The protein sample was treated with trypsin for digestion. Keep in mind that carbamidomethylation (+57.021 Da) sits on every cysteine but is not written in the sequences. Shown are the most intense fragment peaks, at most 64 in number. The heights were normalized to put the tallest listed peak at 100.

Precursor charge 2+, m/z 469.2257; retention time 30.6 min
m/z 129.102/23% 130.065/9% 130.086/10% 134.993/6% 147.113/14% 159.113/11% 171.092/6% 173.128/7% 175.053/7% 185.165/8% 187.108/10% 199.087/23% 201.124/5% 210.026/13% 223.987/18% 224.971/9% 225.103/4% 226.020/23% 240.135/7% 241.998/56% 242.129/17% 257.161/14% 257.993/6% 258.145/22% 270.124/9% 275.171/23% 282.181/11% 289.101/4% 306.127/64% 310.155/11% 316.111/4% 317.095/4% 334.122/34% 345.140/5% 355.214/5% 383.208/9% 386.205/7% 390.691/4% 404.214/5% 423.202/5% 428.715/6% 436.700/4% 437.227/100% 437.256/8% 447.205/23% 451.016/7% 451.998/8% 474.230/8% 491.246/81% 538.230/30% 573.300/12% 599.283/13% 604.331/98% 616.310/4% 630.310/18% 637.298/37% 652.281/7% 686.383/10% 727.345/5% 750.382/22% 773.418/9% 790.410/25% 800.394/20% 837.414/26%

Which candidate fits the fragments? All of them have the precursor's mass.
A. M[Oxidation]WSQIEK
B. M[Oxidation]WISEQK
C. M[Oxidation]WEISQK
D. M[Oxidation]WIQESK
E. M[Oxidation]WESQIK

Option B, M[Oxidation]WISEQK.

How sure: 99%
Peak labels: 129.102 is y1-H2O, 130.086 is y1-NH3, 147.113 is y1, 257.161 is y2-H2O, 258.145 is y2-NH3, 270.124 is b2-CH4SO, 275.171 is y2, 306.127 is a2, 316.111 is b2-H2O, 334.122 is b2, 345.140 is internal SEQ, 383.208 is b3-CH4SO, 386.205 is y3-H2O, 404.214 is y3, 437.227 is p-CH4SO 2+, 447.205 is b3, 491.246 is y4, 599.283 is b5-CH4SO, 604.331 is y5, 727.345 is b6-CH4SO, 790.410 is y6